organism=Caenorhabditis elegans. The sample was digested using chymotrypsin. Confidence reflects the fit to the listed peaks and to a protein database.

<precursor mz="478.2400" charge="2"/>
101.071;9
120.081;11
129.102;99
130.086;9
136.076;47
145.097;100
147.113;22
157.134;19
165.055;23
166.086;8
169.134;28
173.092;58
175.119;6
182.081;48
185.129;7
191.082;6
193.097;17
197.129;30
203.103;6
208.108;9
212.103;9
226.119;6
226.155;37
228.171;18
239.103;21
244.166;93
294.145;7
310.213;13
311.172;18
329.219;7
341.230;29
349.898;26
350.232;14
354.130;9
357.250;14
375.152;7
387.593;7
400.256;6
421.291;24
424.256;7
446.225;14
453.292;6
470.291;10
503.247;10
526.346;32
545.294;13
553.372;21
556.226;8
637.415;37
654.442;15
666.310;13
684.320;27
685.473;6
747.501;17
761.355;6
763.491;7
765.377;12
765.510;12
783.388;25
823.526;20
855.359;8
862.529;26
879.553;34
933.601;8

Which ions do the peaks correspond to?
182.081 = y1 +Y | 239.103 = y2 +G | 354.130 = y3 +D | 556.226 = y5 +TT | 684.320 = y6 +K | 783.388 = y7 +V | 173.092 = b2 +TA | 400.256 = b4 +VK | 666.310 = y6-H2O | 765.377 = y7-H2O | 145.097 = a2 | 244.166 = a3 | 329.219 = int(VKT) | 375.152 = int(TTDG) | 446.225 = int(KTTD) | 136.076 = Y immonium

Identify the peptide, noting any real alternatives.
1. TAVKTTDGY: 99%

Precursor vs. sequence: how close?
A theoretical m/z of 478.2402 puts the error at -0.4 ppm.

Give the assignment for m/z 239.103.
Ion y2 is the peak at m/z 239.103: the last 2 residues (GY), charge 1+.

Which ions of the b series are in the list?
b2 and b4.

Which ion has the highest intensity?
That's a2 at m/z 145.097, in other words the first 2 residues (TA), charge 1+, minus CO.